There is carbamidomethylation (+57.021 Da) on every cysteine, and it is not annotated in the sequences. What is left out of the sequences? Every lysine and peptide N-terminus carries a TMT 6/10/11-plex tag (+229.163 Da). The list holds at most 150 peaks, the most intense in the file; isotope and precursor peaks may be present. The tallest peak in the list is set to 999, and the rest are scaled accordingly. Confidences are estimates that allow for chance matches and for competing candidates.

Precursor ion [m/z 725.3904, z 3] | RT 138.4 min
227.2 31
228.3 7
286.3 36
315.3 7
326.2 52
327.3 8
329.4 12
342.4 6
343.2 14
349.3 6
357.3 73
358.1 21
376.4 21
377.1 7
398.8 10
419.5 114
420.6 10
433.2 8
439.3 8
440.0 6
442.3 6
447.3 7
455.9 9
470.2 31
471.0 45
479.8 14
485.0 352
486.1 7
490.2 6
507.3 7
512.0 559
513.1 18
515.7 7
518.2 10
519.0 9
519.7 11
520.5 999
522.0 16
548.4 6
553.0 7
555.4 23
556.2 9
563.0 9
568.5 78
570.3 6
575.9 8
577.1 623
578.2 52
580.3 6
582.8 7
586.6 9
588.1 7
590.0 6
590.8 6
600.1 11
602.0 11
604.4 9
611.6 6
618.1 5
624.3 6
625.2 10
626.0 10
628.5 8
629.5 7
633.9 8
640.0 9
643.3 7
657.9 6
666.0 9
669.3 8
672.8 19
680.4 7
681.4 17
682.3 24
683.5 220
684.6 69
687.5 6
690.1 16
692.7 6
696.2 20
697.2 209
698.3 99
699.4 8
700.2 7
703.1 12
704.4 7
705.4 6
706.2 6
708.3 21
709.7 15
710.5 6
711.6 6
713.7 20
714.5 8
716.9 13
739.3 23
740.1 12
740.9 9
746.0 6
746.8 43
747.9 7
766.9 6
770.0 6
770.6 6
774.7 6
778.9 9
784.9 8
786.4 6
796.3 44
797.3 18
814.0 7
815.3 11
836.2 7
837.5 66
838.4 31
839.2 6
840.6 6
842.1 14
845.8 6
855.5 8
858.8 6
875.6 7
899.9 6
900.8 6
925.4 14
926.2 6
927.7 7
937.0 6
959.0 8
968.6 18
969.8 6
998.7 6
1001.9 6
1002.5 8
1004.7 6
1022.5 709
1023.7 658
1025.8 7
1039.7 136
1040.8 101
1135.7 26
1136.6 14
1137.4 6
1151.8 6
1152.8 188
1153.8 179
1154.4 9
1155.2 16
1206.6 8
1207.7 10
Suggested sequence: LLVQPGMALPEVPYM[+15.9949]DR
Assignment confidence: confident, 99%
Mods: oxidation on M15
Chemical formula: C95[13C]4H161N22[15N]O27S2
Error: +0.7 ppm
Matched intensity: 66%
Protein: Narbonolide/10-deoxymethynolide synthase PikA1 (PAPYR_8948, A0ABQ8U9J5)
Protein positions: 7604-7620
Organism: Paratrimastix pyriformis
Precursor neutral mass: 2173.149 Da
Assigned peaks: [(520.5, "b8^2"), (1022.5, "y8"), (577.1, "b9^2"), (512.0, "y8^2"), (485.0, "b7^2"), (683.5, "b4"), (697.2, "y5"), (1152.8, "b9"), (1039.7, "b8"), (419.5, "b6^2"), (1040.8, "b8 iso1"), (698.3, "y5 iso1"), (684.6, "b4 iso1"), (837.5, "b6"), (796.3, "y6"), (746.8, "y13^2"), (838.4, "b6 iso1"), (739.3, "b12^2"), (555.4, "b3"), (797.3, "y6 iso1")]

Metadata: Sample species: Paratrimastix pyriformis. Proteins were subjected to digestion with trypsin. Acquisition details: instrument Orbitrap Fusion, fragmentation CID. Fragment m/z values are accurate only to about 0.5.